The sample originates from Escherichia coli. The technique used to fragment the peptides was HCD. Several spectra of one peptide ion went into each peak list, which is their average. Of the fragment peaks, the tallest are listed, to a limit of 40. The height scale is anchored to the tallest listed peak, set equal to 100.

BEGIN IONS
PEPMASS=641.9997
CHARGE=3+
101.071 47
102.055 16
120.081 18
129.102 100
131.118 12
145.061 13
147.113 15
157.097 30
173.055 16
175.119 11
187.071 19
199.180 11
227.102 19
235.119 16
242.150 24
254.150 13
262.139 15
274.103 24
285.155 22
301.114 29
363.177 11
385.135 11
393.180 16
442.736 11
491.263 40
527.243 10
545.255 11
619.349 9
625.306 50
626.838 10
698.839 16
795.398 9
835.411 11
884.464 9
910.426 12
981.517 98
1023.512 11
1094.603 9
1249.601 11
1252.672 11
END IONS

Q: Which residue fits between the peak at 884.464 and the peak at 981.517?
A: The gap comes to 97.053. The residue that fits is proline (P), residue mass 97.053.

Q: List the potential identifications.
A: IQSGE[Carboxy]LSAIPHQLIMDK
Confidence: confident

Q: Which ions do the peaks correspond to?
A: [(147.113, "y1+"), (262.139, "y2+"), (393.180, "y3+"), (619.349, "y5+"), (884.464, "y7+"), (442.736, "y7++"), (981.517, "y8+"), (491.263, "y8++"), (1094.603, "y9+"), (1252.672, "y11+"), (626.838, "y11++"), (242.150, "b2+"), (129.102, "y1-H2O+"), (363.177, "int PHQ"), (101.071, "imm(Q)")]

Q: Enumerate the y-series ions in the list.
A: y1, y2, y3, y5, y7, y8, y9 and y11.